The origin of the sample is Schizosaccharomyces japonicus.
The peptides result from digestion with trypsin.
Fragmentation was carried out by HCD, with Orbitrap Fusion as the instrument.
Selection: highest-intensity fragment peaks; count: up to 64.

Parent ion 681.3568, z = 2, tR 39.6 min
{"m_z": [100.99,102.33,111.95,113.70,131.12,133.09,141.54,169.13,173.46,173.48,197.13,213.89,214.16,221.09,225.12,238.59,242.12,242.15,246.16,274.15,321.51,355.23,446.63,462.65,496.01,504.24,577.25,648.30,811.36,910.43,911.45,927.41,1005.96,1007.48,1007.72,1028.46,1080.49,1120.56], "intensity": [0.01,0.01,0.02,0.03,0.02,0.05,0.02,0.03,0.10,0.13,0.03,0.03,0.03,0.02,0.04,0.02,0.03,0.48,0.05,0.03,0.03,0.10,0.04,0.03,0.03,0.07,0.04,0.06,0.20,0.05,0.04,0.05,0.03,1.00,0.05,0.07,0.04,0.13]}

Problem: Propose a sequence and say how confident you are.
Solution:
* LQIPVYATDDAR [secure, 99%]

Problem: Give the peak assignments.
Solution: y9 (1007.48), b2 (242.15), y7 (811.36), y10 (1120.56), b3 (355.23), y9 2+ (504.24), y6 (648.30), y8 (910.43), y2 (246.16), b2-NH3 (225.12), y5 (577.25), a2 (214.16), internal-PV-CO (169.13), internal-PV (197.13)

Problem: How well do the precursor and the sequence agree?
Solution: m/z calculated: 681.3566. Resulting error: +0.3 ppm.

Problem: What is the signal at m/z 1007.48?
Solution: m/z 1007.48 corresponds to y9, i.e. the last 9 residues (PVYATDDAR), charge 1+.